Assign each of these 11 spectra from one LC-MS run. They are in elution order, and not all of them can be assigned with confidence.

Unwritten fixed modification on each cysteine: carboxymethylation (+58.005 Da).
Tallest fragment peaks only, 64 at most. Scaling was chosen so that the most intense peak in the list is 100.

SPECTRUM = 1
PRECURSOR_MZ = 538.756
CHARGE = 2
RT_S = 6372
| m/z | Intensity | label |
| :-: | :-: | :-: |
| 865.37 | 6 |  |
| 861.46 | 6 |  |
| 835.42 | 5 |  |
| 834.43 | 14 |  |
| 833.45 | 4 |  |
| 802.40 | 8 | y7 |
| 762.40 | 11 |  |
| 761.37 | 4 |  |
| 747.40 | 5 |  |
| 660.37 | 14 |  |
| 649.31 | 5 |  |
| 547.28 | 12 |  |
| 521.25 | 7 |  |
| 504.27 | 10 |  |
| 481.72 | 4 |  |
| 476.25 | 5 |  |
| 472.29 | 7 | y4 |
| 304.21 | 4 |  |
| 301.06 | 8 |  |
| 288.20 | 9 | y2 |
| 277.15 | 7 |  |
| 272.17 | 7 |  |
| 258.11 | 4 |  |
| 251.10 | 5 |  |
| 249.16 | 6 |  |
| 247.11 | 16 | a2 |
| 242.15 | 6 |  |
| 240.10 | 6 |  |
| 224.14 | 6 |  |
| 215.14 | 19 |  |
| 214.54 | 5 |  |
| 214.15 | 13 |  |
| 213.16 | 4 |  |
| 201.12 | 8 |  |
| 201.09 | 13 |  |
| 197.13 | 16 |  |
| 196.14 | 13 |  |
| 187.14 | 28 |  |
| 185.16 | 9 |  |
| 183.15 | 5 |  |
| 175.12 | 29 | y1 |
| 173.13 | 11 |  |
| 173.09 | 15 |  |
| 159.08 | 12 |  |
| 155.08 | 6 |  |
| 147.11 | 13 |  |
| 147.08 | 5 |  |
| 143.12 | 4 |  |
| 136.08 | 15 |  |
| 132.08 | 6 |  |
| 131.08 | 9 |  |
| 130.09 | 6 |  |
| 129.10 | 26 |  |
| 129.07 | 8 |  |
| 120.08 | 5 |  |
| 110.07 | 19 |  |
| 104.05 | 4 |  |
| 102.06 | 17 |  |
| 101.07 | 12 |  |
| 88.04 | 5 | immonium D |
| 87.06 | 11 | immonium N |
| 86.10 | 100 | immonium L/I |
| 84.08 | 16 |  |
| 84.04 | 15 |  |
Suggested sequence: LCNTDSPLR, probability 0.60

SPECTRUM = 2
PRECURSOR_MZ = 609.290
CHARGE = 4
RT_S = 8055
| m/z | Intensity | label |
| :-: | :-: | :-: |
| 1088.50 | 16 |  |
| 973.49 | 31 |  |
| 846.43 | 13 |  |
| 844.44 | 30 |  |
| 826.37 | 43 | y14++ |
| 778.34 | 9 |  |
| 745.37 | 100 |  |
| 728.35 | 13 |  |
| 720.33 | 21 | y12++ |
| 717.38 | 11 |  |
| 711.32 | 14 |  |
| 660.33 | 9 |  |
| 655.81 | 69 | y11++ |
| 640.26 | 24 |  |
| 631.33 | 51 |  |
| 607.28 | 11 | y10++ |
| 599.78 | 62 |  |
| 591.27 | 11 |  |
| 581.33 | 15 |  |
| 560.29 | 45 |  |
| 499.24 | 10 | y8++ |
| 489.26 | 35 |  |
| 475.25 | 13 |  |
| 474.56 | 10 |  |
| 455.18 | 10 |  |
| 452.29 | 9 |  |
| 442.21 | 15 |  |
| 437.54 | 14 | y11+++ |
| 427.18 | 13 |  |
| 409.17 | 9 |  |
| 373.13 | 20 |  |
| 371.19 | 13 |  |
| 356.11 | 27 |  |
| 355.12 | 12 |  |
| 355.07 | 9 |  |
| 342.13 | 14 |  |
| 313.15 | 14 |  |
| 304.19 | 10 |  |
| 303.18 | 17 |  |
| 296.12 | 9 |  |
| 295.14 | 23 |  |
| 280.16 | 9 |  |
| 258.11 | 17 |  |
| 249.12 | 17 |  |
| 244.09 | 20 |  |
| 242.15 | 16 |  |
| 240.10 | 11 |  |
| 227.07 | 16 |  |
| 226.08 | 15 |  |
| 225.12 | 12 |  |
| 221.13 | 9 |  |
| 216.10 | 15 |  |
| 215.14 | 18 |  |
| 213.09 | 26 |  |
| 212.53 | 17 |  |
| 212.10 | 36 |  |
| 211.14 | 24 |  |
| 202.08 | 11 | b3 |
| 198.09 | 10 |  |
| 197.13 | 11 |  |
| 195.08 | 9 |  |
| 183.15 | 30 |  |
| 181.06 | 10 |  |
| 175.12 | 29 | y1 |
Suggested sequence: GGSPIIQEPDEPSEHREESSPR picked at isotope +1, probability 0.90
Modifications: none | Calculated mass: 2432.1204 Da | Intensity explained: 16%

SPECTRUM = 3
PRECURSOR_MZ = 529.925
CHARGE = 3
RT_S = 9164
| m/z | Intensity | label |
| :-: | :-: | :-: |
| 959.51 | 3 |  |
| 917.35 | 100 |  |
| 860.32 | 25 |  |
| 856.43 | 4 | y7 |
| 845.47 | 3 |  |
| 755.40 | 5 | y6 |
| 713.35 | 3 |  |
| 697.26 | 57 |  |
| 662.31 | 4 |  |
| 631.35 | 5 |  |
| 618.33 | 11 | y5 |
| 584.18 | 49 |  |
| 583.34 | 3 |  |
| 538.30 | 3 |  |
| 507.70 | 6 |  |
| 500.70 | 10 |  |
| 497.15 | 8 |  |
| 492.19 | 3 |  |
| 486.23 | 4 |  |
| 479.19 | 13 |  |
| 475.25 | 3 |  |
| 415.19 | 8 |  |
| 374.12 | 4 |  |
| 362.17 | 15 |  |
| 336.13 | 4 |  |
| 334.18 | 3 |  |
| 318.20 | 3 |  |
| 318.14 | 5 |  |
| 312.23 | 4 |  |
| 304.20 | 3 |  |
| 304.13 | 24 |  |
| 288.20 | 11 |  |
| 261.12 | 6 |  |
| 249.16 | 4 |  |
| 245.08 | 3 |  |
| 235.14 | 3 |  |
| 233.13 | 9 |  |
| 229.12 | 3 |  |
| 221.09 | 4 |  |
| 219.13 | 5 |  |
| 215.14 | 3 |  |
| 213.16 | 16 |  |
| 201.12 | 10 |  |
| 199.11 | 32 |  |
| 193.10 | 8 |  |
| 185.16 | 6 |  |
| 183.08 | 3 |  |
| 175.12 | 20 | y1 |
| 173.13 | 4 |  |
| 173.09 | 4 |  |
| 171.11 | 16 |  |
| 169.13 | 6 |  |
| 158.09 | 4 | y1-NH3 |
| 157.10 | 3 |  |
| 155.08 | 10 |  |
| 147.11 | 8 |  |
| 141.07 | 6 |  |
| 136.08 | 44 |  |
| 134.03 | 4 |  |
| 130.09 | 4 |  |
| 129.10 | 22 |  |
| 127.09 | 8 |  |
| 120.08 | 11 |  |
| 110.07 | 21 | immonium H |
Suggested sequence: KN(+0.98)EEVMTHSGLWR, probability 0.45

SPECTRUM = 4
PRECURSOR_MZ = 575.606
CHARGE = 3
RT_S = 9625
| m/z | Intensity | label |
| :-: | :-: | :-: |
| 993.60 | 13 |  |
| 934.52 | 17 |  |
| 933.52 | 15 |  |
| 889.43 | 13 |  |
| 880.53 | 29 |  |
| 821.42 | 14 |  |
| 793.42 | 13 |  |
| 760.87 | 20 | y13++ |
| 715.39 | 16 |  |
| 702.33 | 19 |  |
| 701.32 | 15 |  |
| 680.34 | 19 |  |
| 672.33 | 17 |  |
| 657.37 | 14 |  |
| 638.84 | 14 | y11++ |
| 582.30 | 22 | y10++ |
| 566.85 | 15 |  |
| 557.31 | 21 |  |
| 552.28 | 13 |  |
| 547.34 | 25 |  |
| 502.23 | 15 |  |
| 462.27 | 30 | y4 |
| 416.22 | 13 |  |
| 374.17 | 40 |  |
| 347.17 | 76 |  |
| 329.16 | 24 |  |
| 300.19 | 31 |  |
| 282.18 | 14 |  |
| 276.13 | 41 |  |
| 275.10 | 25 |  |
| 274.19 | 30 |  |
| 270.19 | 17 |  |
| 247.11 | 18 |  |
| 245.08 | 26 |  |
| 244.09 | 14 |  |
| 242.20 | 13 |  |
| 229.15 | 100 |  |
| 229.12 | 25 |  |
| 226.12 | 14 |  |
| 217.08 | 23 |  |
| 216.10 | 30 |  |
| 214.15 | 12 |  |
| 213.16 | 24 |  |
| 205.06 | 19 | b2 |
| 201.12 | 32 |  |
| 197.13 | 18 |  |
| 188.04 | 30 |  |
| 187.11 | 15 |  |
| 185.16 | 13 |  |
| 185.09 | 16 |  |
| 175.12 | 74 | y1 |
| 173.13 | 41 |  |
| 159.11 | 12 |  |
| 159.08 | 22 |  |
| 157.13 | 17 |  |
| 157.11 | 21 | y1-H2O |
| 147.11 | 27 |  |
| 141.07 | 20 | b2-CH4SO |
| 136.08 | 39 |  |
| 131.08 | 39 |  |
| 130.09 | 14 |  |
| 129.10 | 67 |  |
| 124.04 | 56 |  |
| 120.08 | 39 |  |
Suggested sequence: GM(+15.99)DELSEEDKLTVSR, probability 0.70

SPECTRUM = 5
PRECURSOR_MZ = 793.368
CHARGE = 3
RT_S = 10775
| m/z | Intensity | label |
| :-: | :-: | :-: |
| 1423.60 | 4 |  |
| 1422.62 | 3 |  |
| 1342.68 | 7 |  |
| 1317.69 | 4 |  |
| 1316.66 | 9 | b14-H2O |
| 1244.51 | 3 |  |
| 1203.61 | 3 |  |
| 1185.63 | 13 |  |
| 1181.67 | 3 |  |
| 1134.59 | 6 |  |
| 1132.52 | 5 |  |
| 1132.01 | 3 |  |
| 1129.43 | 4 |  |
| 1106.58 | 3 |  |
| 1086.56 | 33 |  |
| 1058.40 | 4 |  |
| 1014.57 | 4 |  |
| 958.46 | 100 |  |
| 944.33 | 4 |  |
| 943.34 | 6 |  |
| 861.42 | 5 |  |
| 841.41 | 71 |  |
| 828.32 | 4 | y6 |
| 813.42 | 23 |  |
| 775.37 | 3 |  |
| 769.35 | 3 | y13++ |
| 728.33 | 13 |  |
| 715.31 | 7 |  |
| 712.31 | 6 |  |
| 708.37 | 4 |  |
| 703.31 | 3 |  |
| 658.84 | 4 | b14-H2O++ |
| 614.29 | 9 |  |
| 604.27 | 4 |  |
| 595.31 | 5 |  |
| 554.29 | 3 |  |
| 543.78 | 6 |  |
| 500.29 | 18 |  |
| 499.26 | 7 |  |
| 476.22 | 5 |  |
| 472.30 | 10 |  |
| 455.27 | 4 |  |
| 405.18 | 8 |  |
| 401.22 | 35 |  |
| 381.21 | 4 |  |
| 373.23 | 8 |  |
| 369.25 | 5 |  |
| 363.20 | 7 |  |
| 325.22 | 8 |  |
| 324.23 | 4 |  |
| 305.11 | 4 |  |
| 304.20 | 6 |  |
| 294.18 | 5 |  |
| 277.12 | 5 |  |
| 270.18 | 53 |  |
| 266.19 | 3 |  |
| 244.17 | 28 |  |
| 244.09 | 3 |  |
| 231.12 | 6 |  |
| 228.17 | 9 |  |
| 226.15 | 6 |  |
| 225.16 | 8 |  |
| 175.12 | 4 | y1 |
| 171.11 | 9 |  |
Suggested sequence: SGKEPGEPGVLEGPTLPCCYAR picked at isotope +2, probability 0.20; RLNDNGGLPPVSVDTEGSHDSNP picked at isotope +1, probability 0.15

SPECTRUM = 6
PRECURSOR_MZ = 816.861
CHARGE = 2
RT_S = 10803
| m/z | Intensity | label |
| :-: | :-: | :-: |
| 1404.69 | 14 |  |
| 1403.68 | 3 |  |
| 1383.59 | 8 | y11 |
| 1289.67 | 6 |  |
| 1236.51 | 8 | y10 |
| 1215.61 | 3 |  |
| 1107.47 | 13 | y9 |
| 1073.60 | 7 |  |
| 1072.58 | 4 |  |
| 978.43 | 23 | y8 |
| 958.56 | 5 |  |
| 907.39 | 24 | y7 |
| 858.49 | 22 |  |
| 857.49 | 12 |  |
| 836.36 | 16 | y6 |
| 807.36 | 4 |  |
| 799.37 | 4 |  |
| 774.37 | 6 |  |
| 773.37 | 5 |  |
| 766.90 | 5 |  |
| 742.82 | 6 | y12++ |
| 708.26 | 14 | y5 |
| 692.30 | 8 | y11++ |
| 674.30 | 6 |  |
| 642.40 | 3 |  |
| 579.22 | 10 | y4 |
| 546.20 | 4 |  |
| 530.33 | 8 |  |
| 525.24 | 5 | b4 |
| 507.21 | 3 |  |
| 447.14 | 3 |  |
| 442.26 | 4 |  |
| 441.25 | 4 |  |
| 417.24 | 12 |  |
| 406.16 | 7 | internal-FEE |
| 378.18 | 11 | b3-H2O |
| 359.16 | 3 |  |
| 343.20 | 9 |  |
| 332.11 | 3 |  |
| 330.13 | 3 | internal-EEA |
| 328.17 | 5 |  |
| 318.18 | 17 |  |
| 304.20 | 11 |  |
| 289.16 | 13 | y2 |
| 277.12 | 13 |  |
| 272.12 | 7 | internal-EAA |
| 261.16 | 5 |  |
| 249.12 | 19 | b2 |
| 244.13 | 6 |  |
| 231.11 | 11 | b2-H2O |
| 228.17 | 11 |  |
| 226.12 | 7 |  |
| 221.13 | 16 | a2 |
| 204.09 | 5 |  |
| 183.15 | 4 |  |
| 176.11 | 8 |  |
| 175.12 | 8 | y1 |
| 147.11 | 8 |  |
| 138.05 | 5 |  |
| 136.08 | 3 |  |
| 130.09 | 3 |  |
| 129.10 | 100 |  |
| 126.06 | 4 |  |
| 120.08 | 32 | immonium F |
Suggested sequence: FTFEEAAKECENR picked at isotope +1, probability 0.99
Modifications: only the fixed ones | Calculated mass: 1630.6933 Da | Intensity explained: 41%

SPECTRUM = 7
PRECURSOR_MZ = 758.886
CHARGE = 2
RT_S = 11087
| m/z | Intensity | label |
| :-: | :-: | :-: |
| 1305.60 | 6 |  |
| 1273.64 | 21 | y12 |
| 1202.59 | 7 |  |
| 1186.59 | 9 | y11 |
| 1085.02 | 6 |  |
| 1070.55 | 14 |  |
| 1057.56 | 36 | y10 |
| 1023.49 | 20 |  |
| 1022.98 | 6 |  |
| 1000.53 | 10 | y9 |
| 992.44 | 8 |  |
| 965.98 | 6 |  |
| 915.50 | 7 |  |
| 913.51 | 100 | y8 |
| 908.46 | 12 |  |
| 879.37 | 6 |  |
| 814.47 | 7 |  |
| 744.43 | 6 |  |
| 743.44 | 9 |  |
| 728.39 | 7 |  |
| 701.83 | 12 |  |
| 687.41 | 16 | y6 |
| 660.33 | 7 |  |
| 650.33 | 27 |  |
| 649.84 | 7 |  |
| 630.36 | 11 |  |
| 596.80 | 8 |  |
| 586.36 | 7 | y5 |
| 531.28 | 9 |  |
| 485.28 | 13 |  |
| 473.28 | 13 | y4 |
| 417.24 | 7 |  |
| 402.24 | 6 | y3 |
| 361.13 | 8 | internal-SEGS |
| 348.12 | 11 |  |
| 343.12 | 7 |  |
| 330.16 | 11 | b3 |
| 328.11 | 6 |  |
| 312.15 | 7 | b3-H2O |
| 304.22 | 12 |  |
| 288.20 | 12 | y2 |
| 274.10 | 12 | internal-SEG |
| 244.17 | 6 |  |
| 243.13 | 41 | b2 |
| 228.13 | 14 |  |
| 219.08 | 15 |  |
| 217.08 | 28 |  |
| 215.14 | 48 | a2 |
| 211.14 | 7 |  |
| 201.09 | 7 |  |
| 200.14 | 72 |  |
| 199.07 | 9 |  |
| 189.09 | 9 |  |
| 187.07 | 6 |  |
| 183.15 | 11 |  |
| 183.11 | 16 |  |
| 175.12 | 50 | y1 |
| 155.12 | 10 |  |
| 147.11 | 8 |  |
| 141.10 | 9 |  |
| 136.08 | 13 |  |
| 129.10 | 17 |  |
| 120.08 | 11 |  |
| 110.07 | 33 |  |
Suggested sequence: LESEGSPETLANLR picked at isotope +1, probability 0.99
Modifications: none | Calculated mass: 1514.7577 Da | Intensity explained: 42%

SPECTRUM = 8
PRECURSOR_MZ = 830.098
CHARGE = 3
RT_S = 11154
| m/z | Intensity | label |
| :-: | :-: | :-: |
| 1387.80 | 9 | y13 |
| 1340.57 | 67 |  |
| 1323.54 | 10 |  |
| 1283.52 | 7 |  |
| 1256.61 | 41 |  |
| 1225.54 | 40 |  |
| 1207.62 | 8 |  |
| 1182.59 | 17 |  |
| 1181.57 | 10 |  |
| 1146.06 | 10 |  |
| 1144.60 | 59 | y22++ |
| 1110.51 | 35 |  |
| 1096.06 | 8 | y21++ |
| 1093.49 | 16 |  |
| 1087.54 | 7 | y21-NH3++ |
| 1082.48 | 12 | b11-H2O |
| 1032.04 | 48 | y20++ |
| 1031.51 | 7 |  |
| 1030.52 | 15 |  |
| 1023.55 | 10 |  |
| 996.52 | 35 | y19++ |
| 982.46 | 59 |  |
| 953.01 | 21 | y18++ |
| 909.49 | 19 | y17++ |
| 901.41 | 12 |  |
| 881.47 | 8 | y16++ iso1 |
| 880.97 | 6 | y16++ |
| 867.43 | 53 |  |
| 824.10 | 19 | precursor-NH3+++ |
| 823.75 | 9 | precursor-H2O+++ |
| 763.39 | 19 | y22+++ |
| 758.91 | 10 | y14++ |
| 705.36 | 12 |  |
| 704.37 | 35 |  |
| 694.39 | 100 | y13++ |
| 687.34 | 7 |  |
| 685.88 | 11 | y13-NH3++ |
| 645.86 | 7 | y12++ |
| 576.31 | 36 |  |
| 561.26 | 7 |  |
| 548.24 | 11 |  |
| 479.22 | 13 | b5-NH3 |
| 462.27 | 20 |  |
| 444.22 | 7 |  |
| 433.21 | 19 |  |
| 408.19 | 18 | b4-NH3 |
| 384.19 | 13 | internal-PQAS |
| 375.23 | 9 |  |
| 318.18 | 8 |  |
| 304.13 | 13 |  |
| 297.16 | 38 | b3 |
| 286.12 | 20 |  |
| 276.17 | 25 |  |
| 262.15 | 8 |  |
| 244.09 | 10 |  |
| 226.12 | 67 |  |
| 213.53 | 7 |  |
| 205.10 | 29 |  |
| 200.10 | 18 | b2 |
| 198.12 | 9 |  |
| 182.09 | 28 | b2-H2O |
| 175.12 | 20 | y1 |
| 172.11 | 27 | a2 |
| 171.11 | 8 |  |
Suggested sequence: QAPQASSGLMEPPGPSTPVVQRPR picked at isotope +1, probability 0.90
Modifications: none | Calculated mass: 2486.2700 Da | Intensity explained: 43%

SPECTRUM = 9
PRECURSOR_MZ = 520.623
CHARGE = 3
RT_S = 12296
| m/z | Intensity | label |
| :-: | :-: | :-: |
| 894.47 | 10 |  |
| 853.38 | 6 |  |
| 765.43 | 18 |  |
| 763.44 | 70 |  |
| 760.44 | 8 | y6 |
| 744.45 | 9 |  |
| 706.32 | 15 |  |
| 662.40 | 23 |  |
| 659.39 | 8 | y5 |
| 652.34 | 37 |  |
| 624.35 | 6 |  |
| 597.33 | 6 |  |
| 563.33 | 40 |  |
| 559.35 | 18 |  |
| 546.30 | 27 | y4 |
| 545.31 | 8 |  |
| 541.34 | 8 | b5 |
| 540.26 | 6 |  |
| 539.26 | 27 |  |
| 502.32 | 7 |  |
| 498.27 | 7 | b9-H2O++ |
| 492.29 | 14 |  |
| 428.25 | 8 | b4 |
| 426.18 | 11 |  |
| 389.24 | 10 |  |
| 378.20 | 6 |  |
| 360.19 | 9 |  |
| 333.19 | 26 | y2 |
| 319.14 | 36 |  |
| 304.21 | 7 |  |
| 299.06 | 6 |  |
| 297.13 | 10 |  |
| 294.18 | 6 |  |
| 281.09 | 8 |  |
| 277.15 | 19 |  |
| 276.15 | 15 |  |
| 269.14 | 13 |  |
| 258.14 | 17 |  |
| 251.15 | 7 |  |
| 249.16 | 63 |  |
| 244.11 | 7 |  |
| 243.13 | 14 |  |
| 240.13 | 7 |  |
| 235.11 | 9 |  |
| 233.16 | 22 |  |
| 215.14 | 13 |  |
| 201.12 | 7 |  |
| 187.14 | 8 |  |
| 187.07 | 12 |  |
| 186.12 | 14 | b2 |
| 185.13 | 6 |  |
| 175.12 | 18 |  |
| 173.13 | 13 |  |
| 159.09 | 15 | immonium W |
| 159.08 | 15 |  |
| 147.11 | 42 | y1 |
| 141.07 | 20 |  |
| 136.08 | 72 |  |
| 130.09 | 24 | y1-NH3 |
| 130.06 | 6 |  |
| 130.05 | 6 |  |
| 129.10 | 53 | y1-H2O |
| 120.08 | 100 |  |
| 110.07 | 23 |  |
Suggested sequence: GKLELEETINVWK picked at isotope +1, probability 0.99
Modifications: none | Calculated mass: 1557.8403 Da | Intensity explained: 20%

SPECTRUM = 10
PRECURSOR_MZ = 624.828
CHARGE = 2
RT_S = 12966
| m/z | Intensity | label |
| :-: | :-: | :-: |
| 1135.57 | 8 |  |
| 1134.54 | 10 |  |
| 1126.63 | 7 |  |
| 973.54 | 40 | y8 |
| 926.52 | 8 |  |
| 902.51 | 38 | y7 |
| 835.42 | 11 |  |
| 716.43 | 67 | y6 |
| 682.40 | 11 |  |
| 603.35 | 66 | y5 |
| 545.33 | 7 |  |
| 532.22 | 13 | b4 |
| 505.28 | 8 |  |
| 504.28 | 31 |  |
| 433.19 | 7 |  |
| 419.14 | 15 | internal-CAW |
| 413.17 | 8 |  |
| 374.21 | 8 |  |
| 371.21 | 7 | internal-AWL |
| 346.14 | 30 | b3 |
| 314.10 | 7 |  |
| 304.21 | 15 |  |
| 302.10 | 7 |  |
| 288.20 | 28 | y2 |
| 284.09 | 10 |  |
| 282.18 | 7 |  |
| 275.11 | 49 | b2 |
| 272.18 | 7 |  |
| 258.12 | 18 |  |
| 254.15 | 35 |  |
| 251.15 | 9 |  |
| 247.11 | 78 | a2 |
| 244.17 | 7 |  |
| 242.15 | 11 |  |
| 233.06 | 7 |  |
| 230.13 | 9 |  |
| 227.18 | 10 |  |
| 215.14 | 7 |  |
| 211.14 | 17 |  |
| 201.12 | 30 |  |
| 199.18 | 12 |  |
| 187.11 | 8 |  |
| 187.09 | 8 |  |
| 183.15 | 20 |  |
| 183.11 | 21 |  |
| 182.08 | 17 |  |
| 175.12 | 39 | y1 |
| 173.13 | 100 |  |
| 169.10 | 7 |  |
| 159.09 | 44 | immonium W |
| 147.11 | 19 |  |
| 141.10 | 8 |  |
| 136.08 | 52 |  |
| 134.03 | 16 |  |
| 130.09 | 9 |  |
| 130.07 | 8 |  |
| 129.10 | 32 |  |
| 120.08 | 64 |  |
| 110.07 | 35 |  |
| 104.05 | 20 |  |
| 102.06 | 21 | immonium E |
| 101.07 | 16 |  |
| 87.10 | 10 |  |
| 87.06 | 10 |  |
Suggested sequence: LCAWLVSELR picked at isotope +1, probability 0.99
Modifications: only the fixed ones | Calculated mass: 1246.6380 Da | Intensity explained: 39%

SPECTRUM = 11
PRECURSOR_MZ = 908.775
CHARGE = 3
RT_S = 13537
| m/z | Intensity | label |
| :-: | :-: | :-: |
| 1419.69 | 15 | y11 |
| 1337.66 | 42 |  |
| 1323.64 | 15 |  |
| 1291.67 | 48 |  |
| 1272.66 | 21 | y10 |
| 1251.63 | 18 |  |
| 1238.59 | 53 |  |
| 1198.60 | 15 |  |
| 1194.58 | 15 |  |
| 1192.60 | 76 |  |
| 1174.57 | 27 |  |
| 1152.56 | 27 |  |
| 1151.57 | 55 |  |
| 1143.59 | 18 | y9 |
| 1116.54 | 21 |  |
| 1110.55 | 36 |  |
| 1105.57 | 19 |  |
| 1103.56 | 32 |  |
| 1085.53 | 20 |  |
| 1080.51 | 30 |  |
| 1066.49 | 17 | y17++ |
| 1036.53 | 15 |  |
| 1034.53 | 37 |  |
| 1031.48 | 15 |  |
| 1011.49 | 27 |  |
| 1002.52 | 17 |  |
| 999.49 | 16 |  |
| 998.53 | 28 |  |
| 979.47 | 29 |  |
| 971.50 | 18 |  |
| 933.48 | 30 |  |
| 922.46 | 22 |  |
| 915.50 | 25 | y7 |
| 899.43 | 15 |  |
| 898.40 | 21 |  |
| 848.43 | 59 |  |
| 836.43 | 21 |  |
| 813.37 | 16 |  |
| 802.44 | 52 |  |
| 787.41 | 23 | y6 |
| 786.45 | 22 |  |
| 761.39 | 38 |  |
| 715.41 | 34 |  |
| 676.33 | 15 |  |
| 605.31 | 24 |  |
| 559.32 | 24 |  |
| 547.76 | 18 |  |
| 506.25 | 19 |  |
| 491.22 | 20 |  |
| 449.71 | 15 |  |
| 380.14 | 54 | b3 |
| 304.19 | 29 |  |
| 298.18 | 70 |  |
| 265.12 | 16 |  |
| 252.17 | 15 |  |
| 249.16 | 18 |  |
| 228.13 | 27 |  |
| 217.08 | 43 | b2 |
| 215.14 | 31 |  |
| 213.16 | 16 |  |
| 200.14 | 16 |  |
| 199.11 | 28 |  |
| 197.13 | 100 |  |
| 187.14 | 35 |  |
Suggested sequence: SEYIVAEYDAYFEEVKQEINQR picked at isotope +1, probability 0.90
Modifications: none | Calculated mass: 2722.2762 Da | Intensity explained: 12%

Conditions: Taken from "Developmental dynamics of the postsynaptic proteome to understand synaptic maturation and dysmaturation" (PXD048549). Organisms in this study: Callithrix jacchus and Mus musculus. The sample: health: normal; time: adult; extract: postsynaptic density fraction. The proteins underwent trypsin digestion. Instrument: Q Exactive HF-X; fragmentation: HCD.